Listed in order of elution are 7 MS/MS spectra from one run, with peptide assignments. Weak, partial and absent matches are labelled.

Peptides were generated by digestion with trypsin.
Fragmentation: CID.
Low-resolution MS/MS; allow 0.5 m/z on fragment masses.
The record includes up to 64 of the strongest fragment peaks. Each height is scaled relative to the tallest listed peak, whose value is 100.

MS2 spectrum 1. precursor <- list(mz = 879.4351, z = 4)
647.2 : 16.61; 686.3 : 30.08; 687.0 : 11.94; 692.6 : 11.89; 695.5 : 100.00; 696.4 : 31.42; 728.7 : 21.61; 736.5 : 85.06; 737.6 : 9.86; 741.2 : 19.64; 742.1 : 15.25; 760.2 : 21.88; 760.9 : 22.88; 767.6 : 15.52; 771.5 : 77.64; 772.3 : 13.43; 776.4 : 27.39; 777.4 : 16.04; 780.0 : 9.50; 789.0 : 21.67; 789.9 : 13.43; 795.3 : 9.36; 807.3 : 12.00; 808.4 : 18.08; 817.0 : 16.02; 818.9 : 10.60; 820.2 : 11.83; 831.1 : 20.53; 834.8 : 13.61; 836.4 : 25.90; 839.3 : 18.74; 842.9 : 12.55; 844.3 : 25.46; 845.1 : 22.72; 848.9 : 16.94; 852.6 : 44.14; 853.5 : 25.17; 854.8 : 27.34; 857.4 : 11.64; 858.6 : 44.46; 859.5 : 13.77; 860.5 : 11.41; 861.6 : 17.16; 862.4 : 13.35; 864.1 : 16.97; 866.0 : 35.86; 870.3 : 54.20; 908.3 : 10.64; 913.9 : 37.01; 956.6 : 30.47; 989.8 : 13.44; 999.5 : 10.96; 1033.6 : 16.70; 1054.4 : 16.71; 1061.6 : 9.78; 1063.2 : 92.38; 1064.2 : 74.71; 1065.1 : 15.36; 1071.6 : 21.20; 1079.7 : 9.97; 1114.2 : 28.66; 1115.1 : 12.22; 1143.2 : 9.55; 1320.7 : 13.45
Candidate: EGLN(+0.98)SVIKPTQYKPVPDEEPNSTDVEETLER
Est. probability: 0.30
Other contenders: EGLNSVIKPTQYKPVPDEEPNSTDVEETLER isolated at M+1 (confidence 0.15); EGLNSVIKPTQYKPVPDEEPN(+0.98)STDVEETLER (confidence 0.10)
Peak labels for the first candidate:
| m/z | ion |
|---|---|
| 647.2 | y(5) |
| 695.5 | y(12)++ |
| 776.4 | y(6) |
| 777.4 | y(6) iso1 |
| 857.4 | y(7)-H2O |
| 913.9 | b(25)+++ |
| 1320.7 | b(24)++ |

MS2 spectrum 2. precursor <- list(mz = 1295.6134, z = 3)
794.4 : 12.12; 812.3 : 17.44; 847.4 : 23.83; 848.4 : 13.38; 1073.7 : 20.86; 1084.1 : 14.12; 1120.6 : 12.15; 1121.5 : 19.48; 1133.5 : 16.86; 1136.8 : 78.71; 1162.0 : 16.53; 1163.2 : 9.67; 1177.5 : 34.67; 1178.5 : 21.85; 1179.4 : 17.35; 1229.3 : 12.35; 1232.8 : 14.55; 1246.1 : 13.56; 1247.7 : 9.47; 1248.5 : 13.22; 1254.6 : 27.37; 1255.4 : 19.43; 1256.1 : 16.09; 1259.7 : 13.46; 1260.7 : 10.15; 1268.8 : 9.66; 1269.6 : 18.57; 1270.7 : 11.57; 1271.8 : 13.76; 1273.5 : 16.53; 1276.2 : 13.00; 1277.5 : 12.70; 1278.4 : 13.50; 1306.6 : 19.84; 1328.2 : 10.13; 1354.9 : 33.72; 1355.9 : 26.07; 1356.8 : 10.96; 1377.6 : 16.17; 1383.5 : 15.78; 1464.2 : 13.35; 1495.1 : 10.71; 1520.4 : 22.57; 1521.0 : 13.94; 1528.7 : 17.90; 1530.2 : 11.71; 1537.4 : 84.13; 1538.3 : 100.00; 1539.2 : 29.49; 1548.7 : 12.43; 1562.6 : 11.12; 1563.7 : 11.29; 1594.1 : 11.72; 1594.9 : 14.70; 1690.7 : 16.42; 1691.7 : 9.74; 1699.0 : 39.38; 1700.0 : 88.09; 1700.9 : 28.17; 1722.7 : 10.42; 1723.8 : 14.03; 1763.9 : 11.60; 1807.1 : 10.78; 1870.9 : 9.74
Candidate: SGGASEPLLPH(+57.02)QPSLETQLYC(+57.02)GQAEGGSEGPSTSGTLK
Est. probability: 0.30
Other contenders: SGGASEPLLPHQPSLE(+57.02)TQLYC(+57.02)GQAEGGSEGPSTSGTLK (confidence 0.05)
Peak labels for the first candidate:
| m/z | ion |
|---|---|
| 812.3 | b(9) |
| 847.4 | y(9) |
| 848.4 | y(9) iso1 |
| 1120.6 | y(12) |
| 1162.0 | b(21)++ |
| 1177.5 | y(13) |
| 1178.5 | y(13) iso1 |
| 1254.6 | b(23)++ |
| 1306.6 | y(14) |
| 1354.9 | b(25)++ |
| 1377.6 | y(15) |
| 1537.4 | y(29)++ |
| 1548.7 | b(30)++ |
| 1562.6 | y(17) |
| 1563.7 | y(17) iso1 |
| 1690.7 | b(33)++ |
| 1699.0 | y(32)++ |
| 1722.7 | y(18) |
| 1807.1 | y(34)++ |
| 1870.9 | y(36)++ |

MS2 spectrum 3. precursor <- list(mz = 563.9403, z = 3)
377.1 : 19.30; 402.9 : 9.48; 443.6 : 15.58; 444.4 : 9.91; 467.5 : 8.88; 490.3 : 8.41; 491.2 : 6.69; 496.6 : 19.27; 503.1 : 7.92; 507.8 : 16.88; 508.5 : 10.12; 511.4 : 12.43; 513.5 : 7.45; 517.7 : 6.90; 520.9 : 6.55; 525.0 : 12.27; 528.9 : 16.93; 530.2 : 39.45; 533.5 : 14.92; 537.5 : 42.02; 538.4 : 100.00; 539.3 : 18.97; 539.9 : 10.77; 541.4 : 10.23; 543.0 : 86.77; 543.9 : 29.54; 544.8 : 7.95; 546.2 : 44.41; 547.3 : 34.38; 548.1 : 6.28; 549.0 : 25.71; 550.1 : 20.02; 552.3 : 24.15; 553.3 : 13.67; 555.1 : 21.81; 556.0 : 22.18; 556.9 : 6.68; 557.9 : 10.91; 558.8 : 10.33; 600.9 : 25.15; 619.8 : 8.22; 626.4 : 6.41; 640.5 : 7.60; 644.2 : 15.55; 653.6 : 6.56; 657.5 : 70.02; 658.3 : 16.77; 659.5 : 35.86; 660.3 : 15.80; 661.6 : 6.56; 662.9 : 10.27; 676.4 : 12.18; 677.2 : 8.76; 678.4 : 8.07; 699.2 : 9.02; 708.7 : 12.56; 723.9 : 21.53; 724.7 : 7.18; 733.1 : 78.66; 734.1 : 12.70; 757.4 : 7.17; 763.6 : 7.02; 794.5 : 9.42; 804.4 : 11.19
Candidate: (+57.02)-READDLEQWITEK
Est. probability: 0.60
Peak labels:
| m/z | ion |
|---|---|
| 377.1 | y(3) |
| 402.9 | y(6)++ |
| 467.5 | y(7)++ |
| 490.3 | y(4) |
| 507.8 | b(8)++ |
| 600.9 | b(9)++ |
| 644.2 | b(5) |
| 657.5 | b(10)++ |
| 676.4 | y(5) |
| 757.4 | b(6) |
| 804.4 | y(6) |

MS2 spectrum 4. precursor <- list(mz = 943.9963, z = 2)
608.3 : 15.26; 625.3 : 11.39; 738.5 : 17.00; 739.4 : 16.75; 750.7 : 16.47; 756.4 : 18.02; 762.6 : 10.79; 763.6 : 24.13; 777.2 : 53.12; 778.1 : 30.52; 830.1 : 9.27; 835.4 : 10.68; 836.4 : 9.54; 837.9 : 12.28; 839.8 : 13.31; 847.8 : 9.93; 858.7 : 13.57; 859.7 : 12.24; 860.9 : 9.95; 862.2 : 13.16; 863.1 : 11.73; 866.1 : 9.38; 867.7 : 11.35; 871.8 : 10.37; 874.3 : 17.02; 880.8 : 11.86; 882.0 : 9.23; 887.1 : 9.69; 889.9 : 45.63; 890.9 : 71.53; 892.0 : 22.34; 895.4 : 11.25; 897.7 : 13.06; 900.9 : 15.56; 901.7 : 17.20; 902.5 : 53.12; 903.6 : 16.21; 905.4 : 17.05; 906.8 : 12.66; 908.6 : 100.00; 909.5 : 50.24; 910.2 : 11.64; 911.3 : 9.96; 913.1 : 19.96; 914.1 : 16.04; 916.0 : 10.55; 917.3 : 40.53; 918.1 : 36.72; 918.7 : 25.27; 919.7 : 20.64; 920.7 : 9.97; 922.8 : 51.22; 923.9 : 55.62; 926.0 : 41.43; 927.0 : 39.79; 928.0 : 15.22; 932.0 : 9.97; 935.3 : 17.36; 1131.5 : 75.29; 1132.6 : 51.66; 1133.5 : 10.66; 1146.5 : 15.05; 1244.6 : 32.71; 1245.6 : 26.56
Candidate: QTQVSVLPEGGE(+57.02)TPLFK
Est. probability: 0.30
Peak labels:
| m/z | ion |
|---|---|
| 625.3 | b(6)-H2O |
| 738.5 | b(7)-H2O |
| 756.4 | b(7) |
| 835.4 | b(8)-H2O |
| 905.4 | y(8) |
| 1131.5 | y(10) |
| 1132.6 | y(10) iso1 |
| 1244.6 | y(11) |
| 1245.6 | y(11) iso1 |

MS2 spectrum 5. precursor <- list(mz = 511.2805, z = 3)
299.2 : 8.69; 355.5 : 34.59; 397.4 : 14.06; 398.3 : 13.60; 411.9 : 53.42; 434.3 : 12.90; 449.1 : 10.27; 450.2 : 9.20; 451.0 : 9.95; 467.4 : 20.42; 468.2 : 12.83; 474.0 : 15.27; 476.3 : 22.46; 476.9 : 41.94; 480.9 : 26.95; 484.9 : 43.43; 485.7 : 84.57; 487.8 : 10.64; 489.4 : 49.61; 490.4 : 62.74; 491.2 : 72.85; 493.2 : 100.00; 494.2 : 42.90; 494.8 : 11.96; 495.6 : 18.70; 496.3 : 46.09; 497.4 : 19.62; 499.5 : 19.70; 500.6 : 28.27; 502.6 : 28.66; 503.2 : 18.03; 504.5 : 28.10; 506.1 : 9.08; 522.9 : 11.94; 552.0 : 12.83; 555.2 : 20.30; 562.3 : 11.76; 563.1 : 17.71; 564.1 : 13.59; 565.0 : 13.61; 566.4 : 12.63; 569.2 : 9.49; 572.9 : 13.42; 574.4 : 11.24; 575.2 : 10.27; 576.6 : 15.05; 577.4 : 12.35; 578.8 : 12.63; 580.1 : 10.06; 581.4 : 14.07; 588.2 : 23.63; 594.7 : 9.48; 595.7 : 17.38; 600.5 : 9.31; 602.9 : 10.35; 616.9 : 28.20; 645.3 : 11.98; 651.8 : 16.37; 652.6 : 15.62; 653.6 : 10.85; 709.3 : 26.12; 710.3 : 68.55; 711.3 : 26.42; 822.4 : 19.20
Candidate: (+57.02)-IRVEPGLFEWTK
Est. probability: 0.25
Other contenders: IRVE(+57.02)PGLFEWTK (confidence 0.10)
Peak labels for the first candidate:
| m/z | ion |
|---|---|
| 299.2 | a(2) |
| 355.5 | b(6)++ or y(5)++ |
| 411.9 | b(7)++ |
| 434.3 | y(3) |
| 485.7 | b(8)++ |
| 489.4 | y(8)++ |
| 555.2 | b(4) |
| 563.1 | y(4) |
| 709.3 | b(6) |
| 710.3 | y(5) |
| 711.3 | y(5) iso1 |
| 822.4 | b(7) |

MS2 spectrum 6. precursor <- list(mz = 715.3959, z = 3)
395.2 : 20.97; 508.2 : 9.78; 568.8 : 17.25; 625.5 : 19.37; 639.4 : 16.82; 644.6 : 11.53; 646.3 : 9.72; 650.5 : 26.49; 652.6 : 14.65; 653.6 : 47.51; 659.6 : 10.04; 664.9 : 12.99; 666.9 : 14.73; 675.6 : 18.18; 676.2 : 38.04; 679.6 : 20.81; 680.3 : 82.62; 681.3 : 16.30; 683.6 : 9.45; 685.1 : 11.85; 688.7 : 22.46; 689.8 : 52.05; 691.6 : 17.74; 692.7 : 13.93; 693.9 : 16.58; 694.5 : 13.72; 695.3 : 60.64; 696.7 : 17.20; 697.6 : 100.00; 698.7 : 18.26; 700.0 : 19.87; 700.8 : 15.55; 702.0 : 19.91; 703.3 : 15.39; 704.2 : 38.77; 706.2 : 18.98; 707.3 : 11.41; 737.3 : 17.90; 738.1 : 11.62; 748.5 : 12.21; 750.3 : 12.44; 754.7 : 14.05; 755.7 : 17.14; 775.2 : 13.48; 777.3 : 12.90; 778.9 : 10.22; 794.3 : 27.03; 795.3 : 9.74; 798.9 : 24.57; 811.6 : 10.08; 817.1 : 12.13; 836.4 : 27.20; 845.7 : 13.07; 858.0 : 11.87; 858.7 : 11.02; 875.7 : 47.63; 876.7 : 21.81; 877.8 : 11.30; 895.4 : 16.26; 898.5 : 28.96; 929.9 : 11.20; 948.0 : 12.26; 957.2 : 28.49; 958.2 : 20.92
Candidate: unidentified

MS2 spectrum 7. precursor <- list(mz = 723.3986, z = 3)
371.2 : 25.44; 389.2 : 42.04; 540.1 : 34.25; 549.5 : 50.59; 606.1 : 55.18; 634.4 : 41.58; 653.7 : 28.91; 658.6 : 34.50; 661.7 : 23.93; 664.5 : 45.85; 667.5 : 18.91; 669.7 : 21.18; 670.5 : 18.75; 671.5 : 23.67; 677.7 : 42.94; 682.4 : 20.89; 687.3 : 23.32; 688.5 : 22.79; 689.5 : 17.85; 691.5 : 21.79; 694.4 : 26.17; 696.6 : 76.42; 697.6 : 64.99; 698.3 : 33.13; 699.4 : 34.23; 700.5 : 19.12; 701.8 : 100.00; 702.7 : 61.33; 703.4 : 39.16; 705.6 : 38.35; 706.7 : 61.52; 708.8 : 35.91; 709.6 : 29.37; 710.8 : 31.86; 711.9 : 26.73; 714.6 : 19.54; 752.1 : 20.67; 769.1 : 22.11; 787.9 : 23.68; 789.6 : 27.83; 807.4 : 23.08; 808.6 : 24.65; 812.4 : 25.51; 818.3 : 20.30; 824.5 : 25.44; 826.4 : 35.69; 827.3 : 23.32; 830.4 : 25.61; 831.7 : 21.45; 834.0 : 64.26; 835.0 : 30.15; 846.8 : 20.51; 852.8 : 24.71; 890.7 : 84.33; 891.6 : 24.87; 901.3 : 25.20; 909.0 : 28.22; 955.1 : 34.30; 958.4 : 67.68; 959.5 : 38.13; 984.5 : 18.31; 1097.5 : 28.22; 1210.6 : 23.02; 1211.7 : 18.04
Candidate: (+57.02)-LTATAGDSPLLIGADNVLELK
Est. probability: 0.25
Other contenders: LTATAGD(+57.02)SPLLIGADNVLELK (confidence 0.05)
Peak labels for the first candidate:
| m/z | ion |
|---|---|
| 371.2 | y(3)-H2O |
| 389.2 | y(3) |
| 549.5 | b(11)++ |
| 606.1 | b(12)++ |
| 634.4 | b(13)++ |
| 669.7 | b(14)++ |
| 687.3 | b(7) |
| 698.3 | y(13)++ |
| 812.4 | y(7)-H2O |
| 830.4 | y(7) |
| 834.0 | b(17)++ |
| 890.7 | b(18)++ |
| 901.3 | y(8) |
| 955.1 | b(19)++ |
| 958.4 | y(9) |
| 959.5 | y(9) iso1 |
| 984.5 | b(10) |
| 1097.5 | b(11) |
| 1210.6 | b(12) |
| 1211.7 | b(12) iso1 |